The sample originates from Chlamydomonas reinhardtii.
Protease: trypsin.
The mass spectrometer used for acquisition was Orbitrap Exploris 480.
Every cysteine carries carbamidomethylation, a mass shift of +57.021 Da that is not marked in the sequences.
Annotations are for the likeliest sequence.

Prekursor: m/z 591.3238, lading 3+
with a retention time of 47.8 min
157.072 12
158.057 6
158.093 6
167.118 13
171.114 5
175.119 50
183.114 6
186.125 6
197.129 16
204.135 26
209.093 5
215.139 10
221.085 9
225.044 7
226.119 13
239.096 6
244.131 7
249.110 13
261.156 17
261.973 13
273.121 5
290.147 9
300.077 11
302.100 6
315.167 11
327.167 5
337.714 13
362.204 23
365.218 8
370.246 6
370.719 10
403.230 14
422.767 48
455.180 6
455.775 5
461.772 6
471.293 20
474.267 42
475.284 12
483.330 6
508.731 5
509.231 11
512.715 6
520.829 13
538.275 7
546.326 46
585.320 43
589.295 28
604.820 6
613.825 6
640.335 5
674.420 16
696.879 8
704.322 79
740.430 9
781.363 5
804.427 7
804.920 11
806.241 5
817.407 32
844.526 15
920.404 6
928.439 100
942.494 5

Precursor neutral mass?
A neutral mass of 1770.950 Da follows from (m/z − 1.00728) × 3.

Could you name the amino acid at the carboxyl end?
Residue: arginine (R).

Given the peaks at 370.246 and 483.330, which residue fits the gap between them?
The two peaks differ by 113.084; this matches leucine or isoleucine (L/I), residue mass 113.084.

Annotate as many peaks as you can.
175.119 y1 | 290.147 y2 | 403.230 y3 | 474.267 y4 | 589.295 y5 | 704.322 y6 | 817.407 y7 | 171.114 b2 | 370.246 b4 | 483.330 b5 | 158.093 y1-17 | 273.121 y2-17 | 928.439 y8-18 | 585.320 p-18^3+ | 197.129 internal IT-18 | 215.139 internal IT | 302.100 internal DDA

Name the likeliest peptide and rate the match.
1. GLKAITNKEIDDAIDR (very strong)